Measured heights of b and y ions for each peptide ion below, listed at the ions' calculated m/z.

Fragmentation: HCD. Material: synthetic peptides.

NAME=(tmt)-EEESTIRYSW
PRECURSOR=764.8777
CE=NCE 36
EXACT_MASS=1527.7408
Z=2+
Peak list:
205.097(0.250) "y1"
292.129(0.286) "y2"
359.213(0.322) "b1"
455.193(0.036) "y3"
488.255(0.322) "b2"
537.785(0.536) "b7^2"
611.294(0.071) "y4"
617.298(0.393) "b3"
619.317(0.071) "b8^2"
662.833(0.286) "b9^2"
704.330(0.322) "b4"
724.378(0.143) "y5"
805.378(1.000) "b5"
825.425(0.107) "y6"
912.457(0.500) "y7"
918.462(0.428) "b6"
1041.500(0.357) "y8"
1170.543(0.500) "y9"
//

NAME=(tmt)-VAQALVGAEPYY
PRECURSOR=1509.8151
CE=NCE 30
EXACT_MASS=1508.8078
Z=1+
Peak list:
329.239(0.190) "b1"
345.145(0.040) "y2"
400.276(0.180) "b2"
442.197(0.110) "y3"
528.334(0.390) "b3"
599.371(0.730) "b4"
712.456(1.000) "b5"
811.524(0.650) "b6"
868.545(0.380) "b7"
939.582(0.370) "b8"
1068.625(0.460) "b9"
1165.678(0.010) "b10"
1328.741(0.020) "b11"
//

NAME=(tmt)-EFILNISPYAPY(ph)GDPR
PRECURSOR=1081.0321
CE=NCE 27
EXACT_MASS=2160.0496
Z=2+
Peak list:
175.119(0.020) "y1"
272.172(1.000) "y2"
359.213(0.030) "b1"
506.281(0.030) "b2"
619.365(0.060) "b3"
732.449(0.060) "b4"
784.303(0.050) "y6"
846.492(0.040) "b5"
855.340(0.020) "y7"
959.576(0.100) "b6"
1018.403(0.010) "y8"
1046.608(0.110) "b7"
1115.456(0.050) "y9"
1202.488(0.050) "y10"
1306.724(0.030) "b9"
1315.572(0.010) "y11"
1377.762(0.050) "b10"
1429.615(0.020) "y12"
1542.699(0.020) "y13"
1889.892(0.130) "b14"
//

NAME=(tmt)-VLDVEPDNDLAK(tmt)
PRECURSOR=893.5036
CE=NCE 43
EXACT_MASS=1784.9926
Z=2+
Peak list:
329.239(0.460) "b1"
376.276(0.300) "y1"
442.323(0.140) "b2"
447.313(0.190) "y2"
557.350(1.000) "b3"
560.397(0.240) "y3"
656.418(0.180) "b4"
675.424(0.050) "y4"
785.461(0.190) "b5"
789.467(0.110) "y5"
904.494(0.020) "y6"
997.540(0.030) "b7"
1001.547(0.140) "y7"
1130.589(0.030) "y8"
1226.610(0.050) "b9"
1229.657(0.020) "y9"
//

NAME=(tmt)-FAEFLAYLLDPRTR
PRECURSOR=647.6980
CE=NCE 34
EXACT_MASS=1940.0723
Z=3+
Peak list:
175.119(0.020) "y1"
265.164(1.000) "y4^2"
435.761(0.010) "y7^2"
517.293(0.010) "y8^2"
529.320(0.080) "y4"
577.318(0.030) "b3"
644.347(0.020) "y5"
724.387(0.060) "b4"
757.432(0.020) "y6"
837.471(0.040) "b5"
870.516(0.010) "y7"
908.508(0.080) "b6"
1071.571(0.030) "b7"
1184.655(0.020) "b8"
1412.766(0.070) "b10"
//